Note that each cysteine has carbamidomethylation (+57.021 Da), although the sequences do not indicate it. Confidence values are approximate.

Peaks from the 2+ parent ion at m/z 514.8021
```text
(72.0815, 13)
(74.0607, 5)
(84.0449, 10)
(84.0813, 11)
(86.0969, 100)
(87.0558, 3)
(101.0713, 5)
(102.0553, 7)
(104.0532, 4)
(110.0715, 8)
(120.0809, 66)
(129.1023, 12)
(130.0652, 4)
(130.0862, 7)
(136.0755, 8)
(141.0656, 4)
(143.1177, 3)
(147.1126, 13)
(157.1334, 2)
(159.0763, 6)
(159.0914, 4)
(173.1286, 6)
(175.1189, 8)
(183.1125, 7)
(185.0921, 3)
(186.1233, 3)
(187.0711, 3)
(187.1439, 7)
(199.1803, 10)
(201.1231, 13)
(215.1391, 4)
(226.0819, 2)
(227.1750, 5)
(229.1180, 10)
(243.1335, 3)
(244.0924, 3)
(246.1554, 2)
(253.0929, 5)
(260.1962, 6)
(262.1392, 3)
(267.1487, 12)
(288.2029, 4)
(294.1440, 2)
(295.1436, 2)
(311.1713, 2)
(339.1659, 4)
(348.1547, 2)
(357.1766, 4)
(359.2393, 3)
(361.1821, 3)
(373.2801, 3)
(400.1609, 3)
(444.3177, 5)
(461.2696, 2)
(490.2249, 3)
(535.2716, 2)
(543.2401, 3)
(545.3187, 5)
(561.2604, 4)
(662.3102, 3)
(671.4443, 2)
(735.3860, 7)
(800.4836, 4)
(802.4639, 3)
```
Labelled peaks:
84.0449  imm(E-H2O)
84.0813  imm(K-NH3)
86.0969  imm(L/I)
87.0558  imm(N)
102.0553  imm(E)
129.1023  y1-H2O
130.0862  y1-NH3
147.1126  y1
201.1231  a2
229.1180  b2
260.1962  y2
339.1659  int ENL-H2O
357.1766  int ENL
373.2801  y3
444.3177  y4
671.4443  y6
800.4836  y7
Candidates: {"LDENLALLK": "near certain"}
Monoisotopic mass: 1027.5914 Da
Precursor mass error: -1.7 ppm
Bonds covered: 6 of 8
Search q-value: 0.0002
Source protein: Dynactin subunit 1 (LOC127379281, A0A8C4EDC8)
Protein's organism: Dicentrarchus labrax
Order not fixed by the main ion series: L1-D2, N4-L5

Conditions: The sample was sourced from Dicentrarchus labrax. Recorded for this sample: material: liver; time: 85 days of feeding. Digestion enzyme: trypsin. Data were collected on Q Exactive.